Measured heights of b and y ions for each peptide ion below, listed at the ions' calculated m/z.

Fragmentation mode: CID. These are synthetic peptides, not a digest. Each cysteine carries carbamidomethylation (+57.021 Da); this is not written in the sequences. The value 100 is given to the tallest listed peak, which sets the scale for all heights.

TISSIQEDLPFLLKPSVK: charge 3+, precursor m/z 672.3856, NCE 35
[
- 215.139   100 "b2"
- 246.181   3 "y2"
- 302.171   28 "b3"
- 333.213   1 "y3"
- 336.226   4 "y6++"
- 389.203   7 "b4"
- 392.768   2 "y7++"
- 430.266   23 "y4"
- 466.302   41 "y8++"
- 502.287   23 "b5"
- 514.829   49 "y9++"
- 558.361   22 "y5"
- 571.371   46 "y10++"
- 630.346   21 "b6"
- 671.445   1 "y6"
- 759.388   14 "b7"
- 784.529   7 "y7"
- 793.445   3 "b14++"
- 874.415   28 "b8"
- 885.488   3 "b16++"
- 931.598   2 "y8"
- 935.022   18 "b17++"
- 987.499   3 "b9"
- 1028.650   16 "y9"
- 1084.552   8 "b10"
- 1141.734   7 "y10"
- 1344.705   1 "b12"
- 1457.789   1 "b13"
]

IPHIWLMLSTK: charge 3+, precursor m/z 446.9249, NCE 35
[
- 147.113   3 "y1"
- 168.100   1 "y3++"
- 211.144   1 "b2"
- 224.642   7 "y4++"
- 231.147   1 "b4++"
- 248.160   7 "y2"
- 290.162   19 "y5++"
- 324.187   28 "b5++"
- 335.193   33 "y3"
- 346.704   9 "y6++"
- 348.203   7 "b3"
- 380.729   11 "b6++"
- 439.744   6 "y7++"
- 446.249   1 "b7++"
- 448.277   1 "y4"
- 461.287   4 "b4"
- 496.286   6 "y8++"
- 502.791   5 "b8++"
- 546.307   1 "b9++"
- 564.815   5 "y9++"
- 579.317   61 "y5"
- 596.831   1 "b10++"
- 613.342   100 "y10++"
- 647.366   36 "b5"
- 692.401   18 "y6"
- 760.450   24 "b6"
- 878.480   2 "y7"
- 891.491   10 "b7"
- 991.565   2 "y8"
- 1004.575   1 "b8"
- 1091.607   1 "b9"
- 1128.623   1 "y9"
]

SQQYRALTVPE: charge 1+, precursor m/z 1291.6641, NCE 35
[
- 445.229   1 "y4"
- 507.220   6 "b4"
- 558.313   1 "y5"
- 629.350   5 "y6"
- 663.321   36 "b5"
- 734.358   12 "b6"
- 785.452   10 "y7"
- 847.442   13 "b7"
- 948.490   48 "b8"
- 948.515   48 "y8"
- 1047.558   100 "b9"
- 1076.573   11 "y9"
- 1144.611   20 "b10"
- 1204.632   4 "y10"
]

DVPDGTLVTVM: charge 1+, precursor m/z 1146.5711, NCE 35
[
- 350.174   1 "y3"
- 427.182   1 "b4"
- 449.243   1 "y4"
- 484.204   2 "b5"
- 562.327   1 "y5"
- 585.251   2 "b6"
- 663.375   1 "y6"
- 698.336   9 "b7"
- 720.396   1 "y7"
- 797.404   43 "b8"
- 835.423   1 "y8"
- 898.452   33 "b9"
- 932.476   49 "y9"
- 997.520   100 "b10"
- 1031.544   2 "y10"
]

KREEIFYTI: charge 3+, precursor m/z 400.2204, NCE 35
[
- 132.102   96 "y1"
- 143.105   1 "b2++"
- 233.150   23 "y2"
- 272.148   3 "b4++"
- 285.203   6 "b2"
- 328.690   5 "b5++"
- 396.213   1 "y3"
- 402.224   3 "b6++"
- 414.246   1 "b3"
- 483.756   100 "b7++"
- 543.281   11 "y4"
- 543.289   11 "b4"
- 656.365   2 "y5"
- 656.373   2 "b5"
- 785.408   1 "y6"
- 803.441   1 "b6"
- 966.504   1 "b7"
]

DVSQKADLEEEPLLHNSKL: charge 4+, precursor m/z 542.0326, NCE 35
[
- 200.115   1 "y5+++"
- 215.103   53 "b2"
- 231.140   2 "y4++"
- 237.810   1 "y6+++"
- 260.197   2 "y2"
- 279.648   1 "b5++"
- 302.135   3 "b3"
- 307.855   6 "y8+++"
- 315.166   2 "b6++"
- 347.229   1 "y3"
- 356.211   5 "y6++"
- 372.680   3 "b7++"
- 393.884   9 "y10+++"
- 429.222   12 "b8++"
- 430.193   9 "b4"
- 436.898   9 "y11+++"
- 461.272   36 "y4"
- 461.279   36 "y8++"
- 474.593   30 "y12+++"
- 493.743   17 "b9++"
- 525.801   23 "y9++"
- 558.264   9 "b10++"
- 558.288   9 "b5"
- 579.312   15 "y15+++"
- 590.322   100 "y10++"
- 598.331   7 "y5"
- 606.967   4 "b16+++"
- 621.999   33 "y16+++"
- 629.325   6 "b6"
- 635.978   9 "b17+++"
- 654.843   40 "y11++"
- 678.676   16 "b18+++"
- 684.032   6 "y18+++"
- 711.385   15 "y12++"
- 711.415   15 "y6"
- 727.854   4 "b13++"
- 744.352   11 "b7"
- 768.899   7 "y13++"
- 784.396   2 "b14++"
- 804.417   3 "y14++"
- 824.499   1 "y7"
- 857.436   8 "b8"
- 868.465   2 "y15++"
- 921.552   3 "y8"
- 932.494   1 "y16++"
- 953.463   1 "b17++"
- 986.479   3 "b9"
- 1025.544   1 "y18++"
- 1050.594   1 "y9"
- 1115.521   1 "b10"
- 1244.564   1 "b11"
]

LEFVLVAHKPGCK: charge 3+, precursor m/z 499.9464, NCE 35
[
- 147.113   1 "y1"
- 154.075   1 "y2++"
- 231.112   1 "y4++"
- 243.134   92 "b2"
- 295.160   2 "y5++"
- 307.143   1 "y2"
- 363.689   3 "y6++"
- 364.165   2 "y3"
- 390.202   19 "b3"
- 399.208   14 "y7++"
- 448.742   27 "y8++"
- 455.263   2 "b8++"
- 461.218   28 "y4"
- 489.271   8 "b4"
- 519.311   4 "b9++"
- 554.818   93 "y10++"
- 567.837   1 "b10++"
- 589.313   8 "y5"
- 596.348   1 "b11++"
- 602.355   5 "b5"
- 676.363   3 "b12++"
- 692.874   100 "y12++"
- 701.423   4 "b6"
- 726.372   7 "y6"
- 772.460   8 "b7"
- 797.409   6 "y7"
- 896.477   2 "y8"
- 909.519   1 "b8"
- 1009.561   1 "y9"
- 1037.614   1 "b9"
]

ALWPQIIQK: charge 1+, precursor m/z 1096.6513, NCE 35
[
- 371.208   1 "b3"
- 388.255   4 "y3"
- 468.261   1 "b4"
- 501.340   8 "y4"
- 596.319   5 "b5"
- 629.398   1 "y5"
- 709.403   32 "b6"
- 726.451   100 "y6"
- 822.487   23 "b7"
- 912.530   33 "y7"
- 950.546   12 "b8"
- 1025.614   1 "y8"
]

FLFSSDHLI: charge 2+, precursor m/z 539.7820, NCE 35
[
- 245.186   1 "y2"
- 249.140   1 "y4++"
- 261.160   36 "b2"
- 292.656   1 "y5++"
- 336.172   1 "y6++"
- 382.245   2 "y3"
- 408.228   9 "b3"
- 409.706   8 "y7++"
- 417.693   1 "b7++"
- 466.248   1 "y8++"
- 474.235   6 "b8++"
- 495.260   4 "b4"
- 497.272   4 "y4"
- 582.292   1 "b5"
- 584.304   9 "y5"
- 671.336   29 "y6"
- 697.319   1 "b6"
- 818.404   100 "y7"
- 834.378   2 "b7"
- 931.488   2 "y8"
- 947.462   4 "b8"
]

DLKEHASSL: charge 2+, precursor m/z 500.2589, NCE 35
[
- 219.134   14 "y2"
- 229.118   8 "b2"
- 306.166   5 "y3"
- 312.161   4 "b5++"
- 322.156   1 "y6++"
- 347.680   5 "b6++"
- 357.213   1 "b3"
- 377.203   13 "y4"
- 386.203   27 "y7++"
- 391.196   13 "b7++"
- 434.712   22 "b8++"
- 442.745   100 "y8++"
- 486.256   4 "b4"
- 514.262   6 "y5"
- 623.315   20 "b5"
- 643.305   10 "y6"
- 694.352   21 "b6"
- 771.400   24 "y7"
- 781.384   13 "b7"
- 868.416   2 "b8"
- 884.484   1 "y8"
]

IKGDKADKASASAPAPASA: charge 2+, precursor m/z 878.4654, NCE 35
[
- 345.177   100 "y4"
- 414.235   3 "b4"
- 416.214   5 "y5"
- 507.783   3 "b10++"
- 513.267   69 "y6"
- 542.330   10 "b5"
- 584.304   26 "y7"
- 586.817   3 "b12++"
- 613.367   2 "b6"
- 670.862   27 "b14++"
- 671.336   27 "y8"
- 706.381   79 "b15++"
- 728.394   40 "b7"
- 729.365   19 "y16++"
- 742.373   10 "y9"
- 754.907   26 "b16++"
- 757.876   35 "y17++"
- 790.426   81 "b17++"
- 821.923   25 "y18++"
- 829.405   65 "y10"
- 856.489   63 "b8"
]